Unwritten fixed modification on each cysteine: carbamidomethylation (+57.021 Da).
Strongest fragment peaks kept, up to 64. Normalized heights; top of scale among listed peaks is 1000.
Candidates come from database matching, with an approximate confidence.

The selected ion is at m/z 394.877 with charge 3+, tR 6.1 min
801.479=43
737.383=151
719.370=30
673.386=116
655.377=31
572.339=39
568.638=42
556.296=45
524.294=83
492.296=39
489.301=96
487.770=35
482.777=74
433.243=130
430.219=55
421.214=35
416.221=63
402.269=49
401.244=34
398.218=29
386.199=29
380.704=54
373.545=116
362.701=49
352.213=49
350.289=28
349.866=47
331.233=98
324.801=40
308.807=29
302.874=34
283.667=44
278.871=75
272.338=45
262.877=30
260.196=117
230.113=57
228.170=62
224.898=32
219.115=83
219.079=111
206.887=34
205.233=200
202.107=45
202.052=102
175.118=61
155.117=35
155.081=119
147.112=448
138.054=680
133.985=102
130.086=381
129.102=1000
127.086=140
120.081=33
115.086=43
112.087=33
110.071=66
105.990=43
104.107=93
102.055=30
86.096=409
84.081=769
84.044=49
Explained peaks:
147.112,y1 +K
260.196,y2 +L
331.233,y3 +A
402.269,y4 +A
489.301,y5 +S
737.383,y7 +TM(+15.99)
433.243,y8 2+ +K
482.777,y9 2+ +V
556.296,y10 2+ +M(+15.99)
219.079,b2 +AM(+15.99)
129.102,y1-H2O
130.086,y1-NH3
572.339,y6-CH4SO
673.386,y7-CH4SO
719.370,y7-H2O
801.479,y8-CH4SO
401.244,y8-CH4SO 2+
524.294,y10-CH4SO 2+
155.081,b2-CH4SO
373.545,p-CH4SO 3+
230.113,int SAA
84.081,imm K-NH3
86.096,imm L/I
Peptide: AM(+15.99)VKTM(+15.99)SAALK - very high
Mods: oxidation on M2 and oxidation on M6
Elemental formula: C49H91N13O16S2
Matched intensity: 61%
Bonds covered: 9 of 10
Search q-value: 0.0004
Protein match: Lipoamide acyltransferase component of branched-chain alpha-keto acid dehydrogenase complex, mitochondrial (Dbt, P53395)
Organism: Mus musculus
Order taken from the database: T5-M6

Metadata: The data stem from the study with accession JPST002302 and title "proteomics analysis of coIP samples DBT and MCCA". The sample under study is from Mus musculus. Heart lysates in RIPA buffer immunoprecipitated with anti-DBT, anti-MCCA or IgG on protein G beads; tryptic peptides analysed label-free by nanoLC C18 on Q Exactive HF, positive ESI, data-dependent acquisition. Sample details: genotype: wild type; treatment: anti-DBT antibody pull-down. Digestion was done with trypsin. Fragmentation method: HCD.